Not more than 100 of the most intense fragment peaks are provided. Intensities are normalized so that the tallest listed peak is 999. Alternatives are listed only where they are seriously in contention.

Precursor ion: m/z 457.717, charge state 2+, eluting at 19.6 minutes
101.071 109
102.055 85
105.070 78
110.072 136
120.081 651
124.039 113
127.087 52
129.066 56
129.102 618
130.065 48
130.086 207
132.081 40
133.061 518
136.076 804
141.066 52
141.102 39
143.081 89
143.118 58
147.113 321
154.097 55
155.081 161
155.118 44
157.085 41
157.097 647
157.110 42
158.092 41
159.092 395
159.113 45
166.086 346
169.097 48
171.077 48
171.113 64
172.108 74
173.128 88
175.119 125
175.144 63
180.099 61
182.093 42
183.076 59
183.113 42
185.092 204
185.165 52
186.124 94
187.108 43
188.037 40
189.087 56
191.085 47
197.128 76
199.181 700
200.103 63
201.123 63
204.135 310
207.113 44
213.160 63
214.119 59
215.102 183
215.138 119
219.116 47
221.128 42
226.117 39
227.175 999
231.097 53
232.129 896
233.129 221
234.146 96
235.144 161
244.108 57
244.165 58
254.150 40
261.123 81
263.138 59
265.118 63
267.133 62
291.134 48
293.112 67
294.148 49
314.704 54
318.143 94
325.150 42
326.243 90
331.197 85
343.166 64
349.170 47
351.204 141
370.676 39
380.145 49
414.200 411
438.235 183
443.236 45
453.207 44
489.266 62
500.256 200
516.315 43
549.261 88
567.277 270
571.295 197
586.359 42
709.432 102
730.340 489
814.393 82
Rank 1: SPYESFGK, confident
Mods: none
Chemical formula: C42H59N9O14
Neutral mass: 913.419 Da
Residues the ladder does not order: none
Assigned peaks: 102.055 -> imm. E, 120.081 -> imm. F, 129.102 -> y1-H2O, 130.086 -> y1-NH3, 136.076 -> imm. Y, 147.113 -> y1, 157.097 -> a2, 185.092 -> b2, 186.124 -> y2-H2O, 187.108 -> y2-NH3, 204.135 -> y2, 351.204 -> y3, 380.145 -> int YES, 414.200 -> y7 2+, 438.235 -> y4, 567.277 -> y5, 730.340 -> y6

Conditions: Digest: trypsin. MS instrument: Q Exactive HF | fragmentation: HCD.